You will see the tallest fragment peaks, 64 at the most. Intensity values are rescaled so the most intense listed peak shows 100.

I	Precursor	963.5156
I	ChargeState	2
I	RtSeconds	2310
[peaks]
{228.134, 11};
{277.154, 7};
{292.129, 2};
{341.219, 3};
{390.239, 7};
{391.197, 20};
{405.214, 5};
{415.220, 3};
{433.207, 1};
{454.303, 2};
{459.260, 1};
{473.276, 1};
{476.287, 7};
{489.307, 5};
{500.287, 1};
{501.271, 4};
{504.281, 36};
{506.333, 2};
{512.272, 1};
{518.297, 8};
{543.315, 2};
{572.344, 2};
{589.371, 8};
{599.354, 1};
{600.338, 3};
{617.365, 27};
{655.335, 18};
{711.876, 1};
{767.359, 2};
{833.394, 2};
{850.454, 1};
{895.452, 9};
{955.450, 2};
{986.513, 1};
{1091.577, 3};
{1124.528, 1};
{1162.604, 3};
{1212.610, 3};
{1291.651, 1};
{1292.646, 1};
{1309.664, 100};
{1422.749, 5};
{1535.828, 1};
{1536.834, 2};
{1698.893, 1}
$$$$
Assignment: VQYLIPPESQVEKPVAE - 99%
Mods: none
Monoisotopic mass: 1925.0146 Da
Cleavages seen: 8 of 16
Order not fixed by the main ion series: V1-Q2, P7-E8, S9-E12, P14-E17
Annotation:
mz,ion
228.134,b2
277.154,int YL
292.129,int QY
390.239,int YLI
391.197,b3
405.214,int QYL
415.220,y4
476.287,a4
504.281,b4
518.297,int QYLI
543.315,y5
589.371,a5
599.354,b5-H2O
600.338,b5-NH3
617.365,b5
655.335,y12++
711.876,y13++
986.513,y9
1212.610,y11
1291.651,y12-H2O
1292.646,y12-NH3
1309.664,y12
1422.749,y13
1535.828,y14
1536.834,y14 isotope
1698.893,y15

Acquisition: Sample conditions: run type: standard. The data were collected using HCD fragmentation. The peptides are synthetic standards.